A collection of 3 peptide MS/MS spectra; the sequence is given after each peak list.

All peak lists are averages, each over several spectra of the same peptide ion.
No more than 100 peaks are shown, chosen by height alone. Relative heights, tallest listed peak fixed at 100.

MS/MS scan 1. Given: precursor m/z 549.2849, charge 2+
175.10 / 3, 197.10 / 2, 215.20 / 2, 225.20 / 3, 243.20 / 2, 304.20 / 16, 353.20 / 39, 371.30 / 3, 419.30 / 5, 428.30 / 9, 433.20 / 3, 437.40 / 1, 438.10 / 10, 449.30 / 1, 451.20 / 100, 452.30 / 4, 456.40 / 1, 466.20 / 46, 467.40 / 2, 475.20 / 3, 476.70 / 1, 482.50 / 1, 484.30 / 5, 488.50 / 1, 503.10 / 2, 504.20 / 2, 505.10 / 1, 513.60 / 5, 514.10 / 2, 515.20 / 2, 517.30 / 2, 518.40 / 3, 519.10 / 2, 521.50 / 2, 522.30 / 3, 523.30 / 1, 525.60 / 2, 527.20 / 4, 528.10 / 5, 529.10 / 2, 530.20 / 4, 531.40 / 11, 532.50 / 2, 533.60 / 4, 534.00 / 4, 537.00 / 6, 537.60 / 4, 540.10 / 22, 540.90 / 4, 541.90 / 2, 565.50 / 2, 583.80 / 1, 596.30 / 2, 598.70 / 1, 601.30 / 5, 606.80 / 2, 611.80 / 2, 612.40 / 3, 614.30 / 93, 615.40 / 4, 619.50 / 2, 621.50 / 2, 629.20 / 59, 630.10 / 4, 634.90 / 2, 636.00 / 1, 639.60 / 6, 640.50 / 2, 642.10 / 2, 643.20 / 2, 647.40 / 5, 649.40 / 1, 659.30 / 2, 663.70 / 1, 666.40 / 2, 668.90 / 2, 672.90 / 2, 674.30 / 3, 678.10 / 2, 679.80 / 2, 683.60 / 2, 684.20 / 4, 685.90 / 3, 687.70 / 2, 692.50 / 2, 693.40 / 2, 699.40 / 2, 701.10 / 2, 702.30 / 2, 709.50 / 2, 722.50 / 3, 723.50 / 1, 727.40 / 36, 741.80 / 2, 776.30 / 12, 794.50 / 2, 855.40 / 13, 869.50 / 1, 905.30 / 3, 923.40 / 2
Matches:
1. ELQLYFER (prob. 99%)
Labelled peaks: 175.10 -> y1+, 225.20 -> b2-H2O+, 243.20 -> b2+, 304.20 -> y2+, 353.20 -> b3-H2O+, 371.30 -> b3+, 428.30 -> y6++, 433.20 -> y3-H2O+, 451.20 -> y3+, 452.30 -> y3+ isotope, 466.20 -> b4-H2O+, 484.30 -> b4+, 540.10 -> p-H2O++, 614.30 -> y4+, 615.40 -> y4+ isotope, 647.40 -> b5+, 727.40 -> y5+, 776.30 -> b6-H2O+, 855.40 -> y6+, 923.40 -> b7+

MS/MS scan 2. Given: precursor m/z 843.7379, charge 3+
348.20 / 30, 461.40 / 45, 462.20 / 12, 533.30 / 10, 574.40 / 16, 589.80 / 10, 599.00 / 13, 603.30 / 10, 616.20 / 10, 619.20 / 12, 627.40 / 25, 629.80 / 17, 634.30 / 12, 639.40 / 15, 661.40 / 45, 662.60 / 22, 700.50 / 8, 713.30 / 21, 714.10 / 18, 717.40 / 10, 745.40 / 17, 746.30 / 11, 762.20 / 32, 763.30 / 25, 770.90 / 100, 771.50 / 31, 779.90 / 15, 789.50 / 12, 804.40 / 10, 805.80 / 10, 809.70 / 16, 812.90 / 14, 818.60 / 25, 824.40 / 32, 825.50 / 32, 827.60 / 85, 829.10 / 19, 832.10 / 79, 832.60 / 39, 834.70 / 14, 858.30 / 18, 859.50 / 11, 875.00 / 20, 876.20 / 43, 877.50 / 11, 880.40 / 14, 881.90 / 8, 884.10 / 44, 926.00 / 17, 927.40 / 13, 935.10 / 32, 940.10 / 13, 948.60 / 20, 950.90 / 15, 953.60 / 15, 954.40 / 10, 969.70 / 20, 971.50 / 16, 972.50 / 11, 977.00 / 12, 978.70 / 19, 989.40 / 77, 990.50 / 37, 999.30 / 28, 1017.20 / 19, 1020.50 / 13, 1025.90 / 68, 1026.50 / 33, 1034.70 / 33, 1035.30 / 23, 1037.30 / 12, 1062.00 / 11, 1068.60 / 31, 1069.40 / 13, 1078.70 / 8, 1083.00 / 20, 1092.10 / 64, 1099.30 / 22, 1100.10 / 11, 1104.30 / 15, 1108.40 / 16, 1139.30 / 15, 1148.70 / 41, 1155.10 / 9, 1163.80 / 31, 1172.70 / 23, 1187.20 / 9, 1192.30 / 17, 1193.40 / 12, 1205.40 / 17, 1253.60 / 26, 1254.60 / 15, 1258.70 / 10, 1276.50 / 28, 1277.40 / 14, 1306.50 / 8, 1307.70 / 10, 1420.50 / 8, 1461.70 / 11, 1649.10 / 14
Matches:
1. GQEFATEIIDTAGQDEYSILNSK (prob. 99%)
Labelled peaks: 348.20 -> y3+, 461.40 -> y4+, 533.30 -> b5+, 574.40 -> y5+, 599.00 -> y10++, 603.30 -> b11++, 616.20 -> b6-H2O+, 627.40 -> y11++, 634.30 -> b6+, 661.40 -> y6+, 662.60 -> y6+ isotope, 713.30 -> y13++, 770.90 -> y14++, 824.40 -> y7+, 827.60 -> y15++, 858.30 -> b8-H2O+, 876.20 -> b8+, 884.10 -> y16++, 926.00 -> b17-H2O++, 935.10 -> b17++, 948.60 -> y17++, 953.60 -> y8+, 954.40 -> y8+ isotope, 971.50 -> b9-H2O+, 972.50 -> b9-H2O+ isotope, 978.70 -> b18++, 989.40 -> b9+, 990.50 -> b9+ isotope, 999.30 -> y18++, 1034.70 -> y19++, 1035.30 -> b19++, 1068.60 -> y9+, 1069.40 -> y9+ isotope, 1108.40 -> y20++, 1148.70 -> b21++, 1172.70 -> y21++, 1192.30 -> b22++, 1205.40 -> b11+, 1253.60 -> y11+, 1254.60 -> y11+ isotope, 1276.50 -> b12+, 1277.40 -> b12+ isotope, 1306.50 -> y12-H2O+, 1461.70 -> b14+

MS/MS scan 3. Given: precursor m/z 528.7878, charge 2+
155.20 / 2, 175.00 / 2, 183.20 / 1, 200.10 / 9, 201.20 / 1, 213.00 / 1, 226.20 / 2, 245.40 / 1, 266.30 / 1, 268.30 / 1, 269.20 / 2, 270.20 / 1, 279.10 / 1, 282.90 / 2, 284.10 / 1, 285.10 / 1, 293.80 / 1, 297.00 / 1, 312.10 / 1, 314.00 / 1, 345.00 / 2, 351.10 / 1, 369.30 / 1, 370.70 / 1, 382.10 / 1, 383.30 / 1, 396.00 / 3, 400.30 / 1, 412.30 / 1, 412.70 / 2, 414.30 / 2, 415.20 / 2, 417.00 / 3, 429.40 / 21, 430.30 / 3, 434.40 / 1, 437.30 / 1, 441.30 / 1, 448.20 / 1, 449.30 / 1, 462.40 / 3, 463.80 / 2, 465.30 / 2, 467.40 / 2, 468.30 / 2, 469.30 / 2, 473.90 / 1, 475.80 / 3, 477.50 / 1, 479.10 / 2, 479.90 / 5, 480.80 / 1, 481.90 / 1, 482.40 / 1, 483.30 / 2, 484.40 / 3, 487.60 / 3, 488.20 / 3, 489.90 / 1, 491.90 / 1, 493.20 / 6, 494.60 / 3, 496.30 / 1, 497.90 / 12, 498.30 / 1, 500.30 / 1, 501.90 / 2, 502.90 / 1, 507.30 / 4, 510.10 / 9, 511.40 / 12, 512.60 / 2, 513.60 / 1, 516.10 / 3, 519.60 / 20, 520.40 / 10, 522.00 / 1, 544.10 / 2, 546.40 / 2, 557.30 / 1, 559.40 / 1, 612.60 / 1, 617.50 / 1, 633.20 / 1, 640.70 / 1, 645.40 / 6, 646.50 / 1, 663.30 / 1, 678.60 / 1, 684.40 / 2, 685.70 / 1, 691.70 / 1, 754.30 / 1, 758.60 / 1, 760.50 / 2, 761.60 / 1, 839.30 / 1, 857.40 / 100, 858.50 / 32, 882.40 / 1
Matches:
1. AKPDVELER (prob. 99%)
Labelled peaks: 175.00 -> y1+, 200.10 -> b2+, 429.40 -> y7++, 483.30 -> a5+, 511.40 -> b5+, 512.60 -> b5+ isotope, 519.60 -> p-H2O++, 546.40 -> y4+, 645.40 -> y5+, 646.50 -> y5+ isotope, 857.40 -> y7+, 858.50 -> y7+ isotope

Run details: Species sampled: Schizosaccharomyces pombe. Fragmentation by CID. Expect fragment mass errors of up to 0.5 m/z.